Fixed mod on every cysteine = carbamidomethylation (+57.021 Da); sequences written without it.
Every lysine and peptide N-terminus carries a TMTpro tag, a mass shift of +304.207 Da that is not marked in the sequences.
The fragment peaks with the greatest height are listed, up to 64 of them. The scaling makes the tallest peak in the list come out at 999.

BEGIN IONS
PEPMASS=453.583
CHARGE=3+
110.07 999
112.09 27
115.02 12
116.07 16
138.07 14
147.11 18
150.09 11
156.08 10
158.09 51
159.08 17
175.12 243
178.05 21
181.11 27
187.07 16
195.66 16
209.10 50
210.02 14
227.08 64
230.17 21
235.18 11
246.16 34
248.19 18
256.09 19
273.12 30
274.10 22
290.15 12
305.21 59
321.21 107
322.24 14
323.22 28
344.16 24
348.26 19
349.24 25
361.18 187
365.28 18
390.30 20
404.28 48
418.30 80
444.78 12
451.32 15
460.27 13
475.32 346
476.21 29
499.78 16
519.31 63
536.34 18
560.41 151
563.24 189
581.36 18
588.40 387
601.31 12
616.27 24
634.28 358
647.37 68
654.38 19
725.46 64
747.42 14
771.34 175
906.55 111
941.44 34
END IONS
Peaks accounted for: 110.07 = imm H, 588.40 = b3, 634.28 = y6, 475.32 = b2, 175.12 = y1, 563.24 = y5, 361.18 = y3, 771.34 = y7, 560.41 = a3, 418.30 = b1, 725.46 = b4, 305.21 = tag ion, 158.09 = y1-NH3, 209.10 = int HA, 941.44 = y9, 273.12 = y2-NH3, 476.21 = y4, 112.09 = imm R-NH3, 181.11 = int HA-CO, 344.16 = y3-NH3, 616.27 = y6-H2O, 274.10 = int ASD, 390.30 = a1, 256.09 = int ASD-H2O, 159.08 = int AS, 187.07 = int DA, 499.78 = b7^2, 290.15 = y2
Peptide call: LGLHASDADR
Assignment confidence: confident, 99%
Formula: C51[13C]7H96N16[15N]2O19 | Calculated mass: 1357.7275 Da | Share of listed intensity explained: 80% | Backbone bonds with an ion: 9 of 9 | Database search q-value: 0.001

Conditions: The peptides come from proteins digested with trypsin. Data acquired on Orbitrap Exploris 480. Charge deconvolution was applied to those fragments whose charge was readable.